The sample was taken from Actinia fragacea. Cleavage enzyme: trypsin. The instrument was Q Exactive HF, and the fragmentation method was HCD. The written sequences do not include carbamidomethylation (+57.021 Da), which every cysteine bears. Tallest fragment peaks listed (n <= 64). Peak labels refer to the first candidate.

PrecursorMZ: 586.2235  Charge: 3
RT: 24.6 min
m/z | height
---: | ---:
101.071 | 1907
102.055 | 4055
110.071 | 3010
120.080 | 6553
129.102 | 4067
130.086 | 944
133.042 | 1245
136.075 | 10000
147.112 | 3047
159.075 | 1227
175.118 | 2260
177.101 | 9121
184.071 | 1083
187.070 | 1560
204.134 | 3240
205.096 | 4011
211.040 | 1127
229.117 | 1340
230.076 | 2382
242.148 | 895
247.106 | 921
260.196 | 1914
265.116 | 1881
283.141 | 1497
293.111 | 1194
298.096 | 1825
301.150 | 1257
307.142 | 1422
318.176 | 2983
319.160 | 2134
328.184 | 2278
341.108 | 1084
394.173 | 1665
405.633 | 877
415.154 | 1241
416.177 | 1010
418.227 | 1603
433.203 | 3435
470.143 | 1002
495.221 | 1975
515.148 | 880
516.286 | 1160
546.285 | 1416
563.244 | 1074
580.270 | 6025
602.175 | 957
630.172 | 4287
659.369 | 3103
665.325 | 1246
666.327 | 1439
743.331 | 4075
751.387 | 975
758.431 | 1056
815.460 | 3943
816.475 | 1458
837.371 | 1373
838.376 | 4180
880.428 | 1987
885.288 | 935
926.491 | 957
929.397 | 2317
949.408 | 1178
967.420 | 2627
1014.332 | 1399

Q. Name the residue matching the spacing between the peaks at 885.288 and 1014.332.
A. That is a gap of 129.044, so it matches glutamate (E) (residue mass 129.043).

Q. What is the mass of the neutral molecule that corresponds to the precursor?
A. 1755.649 Da, from (m/z − 1.00728) × 3.

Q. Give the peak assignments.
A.
* 147.11 = y1
* 204.13 = y2
* 318.18 = y3
* 433.20 = y4
* 580.27 = y5
* 743.33 = y6
* 929.40 = y8
* 470.14 = b4
* 630.17 = b5
* 885.29 = b8
* 1014.33 = b9
* 129.10 = y1-H2O
* 130.09 = y1-NH3
* 301.15 = y3-NH3
* 416.18 = y4-NH3
* 563.24 = y5-NH3
* 405.63 = b7-H2O 2+
* 602.18 = a5
* 515.15 = internal-GCHC
* 102.06 = Imm-E
* 110.07 = Imm-H
* 120.08 = Imm-F
* 133.04 = Imm-C(cam)
* 136.08 = Imm-Y

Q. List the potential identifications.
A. DGCHCPTGEYFDNGK (99%)

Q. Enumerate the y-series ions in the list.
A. y1, y2, y3, y4, y5, y6 and y8.

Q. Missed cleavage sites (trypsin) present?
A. Zero missed sites.

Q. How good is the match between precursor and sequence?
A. Using the theoretical m/z of 586.2278, one obtains an error of -7.4 ppm.

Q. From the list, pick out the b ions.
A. b4, b5, b8 and b9.